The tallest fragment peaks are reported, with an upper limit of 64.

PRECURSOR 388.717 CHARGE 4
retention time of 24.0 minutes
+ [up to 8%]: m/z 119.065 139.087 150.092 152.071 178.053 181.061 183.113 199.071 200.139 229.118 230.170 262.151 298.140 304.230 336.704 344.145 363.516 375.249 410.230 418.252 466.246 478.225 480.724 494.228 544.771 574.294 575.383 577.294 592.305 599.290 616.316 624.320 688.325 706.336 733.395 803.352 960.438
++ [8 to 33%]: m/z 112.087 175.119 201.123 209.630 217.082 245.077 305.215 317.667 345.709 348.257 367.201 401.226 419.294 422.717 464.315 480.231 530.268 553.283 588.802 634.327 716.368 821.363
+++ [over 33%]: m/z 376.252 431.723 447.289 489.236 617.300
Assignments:
112.087 → imm(R-NH3)
175.119 → y1
199.071 → int. SE-H2O
201.123 → int. EV-CO
209.630 → y3++
217.082 → int. SE
229.118 → int. EV
245.077 → int. DE
305.215 → cleaved tag
317.667 → y5++
336.704 → b4-H2O++
344.145 → int. DEV
345.709 → b4++
367.201 → y6++
401.226 → y3-NH3
410.230 → b5++
418.252 → y3
422.717 → y7-H2O++
431.723 → y7++
480.231 → y8-H2O++
480.724 → y8-NH3++
489.236 → y8++
530.268 → y4-NH3
575.383 → b3
616.316 → y5-H2O
617.300 → y5-NH3
634.327 → y5
716.368 → y6-NH3
733.395 → y6
960.438 → y8-NH3
Likeliest peptide: AAK(tmtpro)DEVSESRR, high, 99%
Chemical formula: C57[13C]7H111N19[15N]2O23 | Backbone bonds with an ion: 6 of 10 | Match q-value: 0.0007 | Protein match: Neurofilament light polypeptide (Nefl, P08551) | Residues: 301-311 | Stretches of unproven order: A1-K3, S7-E8, S9-R10

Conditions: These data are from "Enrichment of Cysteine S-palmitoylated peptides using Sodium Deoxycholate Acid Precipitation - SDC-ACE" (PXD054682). The study's record names Acyrthosiphon pisum and Mus musculus. Sample details: material: tissue membrane protein fraction (pooled TMT mix of six tissues); tmt channels: kidney, heart, brain, liver, brown adipose tissue, white adipose tissue (2 replicates each), tissue mixture; extract: SDC-ACE enriched de-palmitoylated peptides; method: TMTpro labelling, high pH RP fractionation, Orbitrap Exploris 480, HCD; fraction: high pH fraction 04. Enzyme used for proteolysis: trypsin. Fragmentation method: HCD.